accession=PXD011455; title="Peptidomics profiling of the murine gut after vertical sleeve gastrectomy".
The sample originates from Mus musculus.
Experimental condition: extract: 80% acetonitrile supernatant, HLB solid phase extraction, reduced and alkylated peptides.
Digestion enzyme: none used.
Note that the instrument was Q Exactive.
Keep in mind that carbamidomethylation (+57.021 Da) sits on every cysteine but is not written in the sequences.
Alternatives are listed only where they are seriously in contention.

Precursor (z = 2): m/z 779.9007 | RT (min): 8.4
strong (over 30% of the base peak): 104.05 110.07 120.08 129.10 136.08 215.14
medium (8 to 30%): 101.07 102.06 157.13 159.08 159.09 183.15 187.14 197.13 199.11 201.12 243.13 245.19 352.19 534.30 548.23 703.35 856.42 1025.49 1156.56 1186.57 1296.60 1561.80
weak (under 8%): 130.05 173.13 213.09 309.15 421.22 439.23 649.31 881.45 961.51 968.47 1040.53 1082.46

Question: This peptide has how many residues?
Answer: 17 residues long.

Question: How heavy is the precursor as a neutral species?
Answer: (m/z − 1.00728) × 2 = 1557.787 Da.

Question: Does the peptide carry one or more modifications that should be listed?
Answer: Negative.

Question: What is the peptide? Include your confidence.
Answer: LTHSLGGGTGSGMGTLL
Match confidence: 0.99
Alternatives: none in contention

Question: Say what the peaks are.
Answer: 245.19 [y2], 534.30 [y5], 215.14 [b2], 352.19 [b3], 439.23 [b4], 881.45 [b10], 968.47 [b11], 1025.49 [b12], 1156.56 [b13], 197.13 [b2-H2O], 421.22 [b4-H2O], 1296.60 [b15-H2O], 187.14 [a2], 104.05 [immonium M], 110.07 [immonium H]

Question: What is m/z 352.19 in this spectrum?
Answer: At m/z 352.19: b3, corresponding to the first 3 residues (LTH), charge 1+.